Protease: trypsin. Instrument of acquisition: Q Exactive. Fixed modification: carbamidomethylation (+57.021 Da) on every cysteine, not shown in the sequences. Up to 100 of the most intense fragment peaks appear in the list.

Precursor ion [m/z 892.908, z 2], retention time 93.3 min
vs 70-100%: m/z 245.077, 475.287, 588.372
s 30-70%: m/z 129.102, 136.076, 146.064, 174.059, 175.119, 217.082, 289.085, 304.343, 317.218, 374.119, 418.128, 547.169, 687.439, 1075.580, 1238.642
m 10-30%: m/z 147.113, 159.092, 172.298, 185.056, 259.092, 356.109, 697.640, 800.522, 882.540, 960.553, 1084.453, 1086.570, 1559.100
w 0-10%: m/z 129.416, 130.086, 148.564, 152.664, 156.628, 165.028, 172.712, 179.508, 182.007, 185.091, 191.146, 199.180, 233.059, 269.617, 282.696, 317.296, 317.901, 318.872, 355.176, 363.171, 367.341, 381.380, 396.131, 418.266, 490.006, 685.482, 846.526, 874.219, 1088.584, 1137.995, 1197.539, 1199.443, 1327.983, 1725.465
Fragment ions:
ion	m/z
y1-H2O	129.102
y1-NH3	130.086
Y immonium	136.076
a1	146.064
y1	147.113
b1	174.059
int. DE-CO	217.082
int. DE	245.077
int. EE	259.092
b2	289.085
y3	317.218
int. DEE-H2O	356.109
int. DEE	374.119
b3	418.128
y4	418.266
y5	475.287
b4	547.169
y6	588.372
y7	687.439
y8	800.522
y9	960.553
y10	1075.580
y11	1238.642
Peptide: (+42.01)-MDEEYDCIVLGTGLK
Confidence: 99%
Modifications: acetylation on the N-terminus | Matched intensity: 68% | Bond coverage: 13 of 14 | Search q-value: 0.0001 | Observed mass: 1783.801 Da | Residues the ladder does not order: G13-L14